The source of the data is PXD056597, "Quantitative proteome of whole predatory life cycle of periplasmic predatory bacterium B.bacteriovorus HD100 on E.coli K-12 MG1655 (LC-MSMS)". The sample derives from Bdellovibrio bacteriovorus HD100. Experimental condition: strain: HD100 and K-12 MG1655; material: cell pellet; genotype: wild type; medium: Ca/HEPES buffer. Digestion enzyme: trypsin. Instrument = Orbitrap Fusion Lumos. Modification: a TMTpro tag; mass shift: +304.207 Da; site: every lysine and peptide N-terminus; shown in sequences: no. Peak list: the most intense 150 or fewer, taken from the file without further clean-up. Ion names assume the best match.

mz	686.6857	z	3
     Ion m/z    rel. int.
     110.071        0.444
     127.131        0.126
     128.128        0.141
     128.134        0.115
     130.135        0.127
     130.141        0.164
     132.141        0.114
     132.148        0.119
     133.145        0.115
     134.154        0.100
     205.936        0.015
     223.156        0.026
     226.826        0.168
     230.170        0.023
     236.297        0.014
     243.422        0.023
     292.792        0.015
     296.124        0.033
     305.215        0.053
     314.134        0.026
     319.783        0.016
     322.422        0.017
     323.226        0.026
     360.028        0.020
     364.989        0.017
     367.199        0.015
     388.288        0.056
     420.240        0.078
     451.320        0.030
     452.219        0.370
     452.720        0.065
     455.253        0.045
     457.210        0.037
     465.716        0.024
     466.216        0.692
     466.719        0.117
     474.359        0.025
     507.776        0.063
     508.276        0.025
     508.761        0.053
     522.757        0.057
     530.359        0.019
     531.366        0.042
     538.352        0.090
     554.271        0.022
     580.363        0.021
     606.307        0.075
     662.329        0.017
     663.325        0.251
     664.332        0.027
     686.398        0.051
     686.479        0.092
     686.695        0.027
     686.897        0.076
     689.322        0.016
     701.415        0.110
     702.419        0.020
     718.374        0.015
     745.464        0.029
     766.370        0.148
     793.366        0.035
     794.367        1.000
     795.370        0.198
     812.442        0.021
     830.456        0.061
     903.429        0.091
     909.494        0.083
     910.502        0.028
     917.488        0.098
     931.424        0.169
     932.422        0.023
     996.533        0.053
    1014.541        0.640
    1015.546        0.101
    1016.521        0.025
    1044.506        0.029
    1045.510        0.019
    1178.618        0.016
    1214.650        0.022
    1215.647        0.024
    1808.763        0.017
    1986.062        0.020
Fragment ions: {"538.352": "y2 +KS", "701.415": "y3 +Y", "830.456": "y4 +E", "917.488": "y5 +S", "1014.541": "y6 +P", "507.776": "y6(2+)", "420.240": "b1 +D", "606.307": "b3 +GE", "663.325": "b4 +G", "794.367": "b5 +M", "931.424": "b6 +H", "466.216": "b6(2+)", "1044.506": "b7 +I", "522.757": "b7(2+)", "812.442": "y4-H2O", "996.533": "y6-H2O", "457.210": "b6-H2O(2+)", "766.370": "a5", "903.429": "a6", "296.124": "int PSE-H2O", "314.134": "int PSE", "909.494": "int PSEYK", "110.071": "imm. H", "305.215": "tag ion", "127.131": "tag reporter", "128.128": "tag reporter", "128.134": "tag reporter", "130.135": "tag reporter", "130.141": "tag reporter", "132.141": "tag reporter", "132.148": "tag reporter", "133.145": "tag reporter", "134.154": "tag reporter", "466.719": "b6(2+) iso1", "508.276": "y6(2+) iso1", "664.332": "b4 iso1", "702.419": "y3 iso1", "795.370": "b5 iso1", "910.502": "int PSEYK iso1", "932.422": "b6 iso1", "1015.546": "y6 iso1", "1045.510": "b7 iso1"}
Candidates, best first: {"DGEGMHIPSEYKS": "99%"}
Molecular formula: C77[13C]14H142N18[15N]4O29S
Theoretical neutral mass: 2057.0385 Da
Matched intensity: 79%
Backbone bonds with an ion: 10 of 12
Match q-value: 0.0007
From protein: Putative mechano-sensitive ion channel (Bd0157, Q6MRD1)
Position in protein: 384-396
Taxon: Bdellovibrio bacteriovorus
Neutral mass: 2057.035 Da
Order not shown by the fragments: G2-E3, K12-S13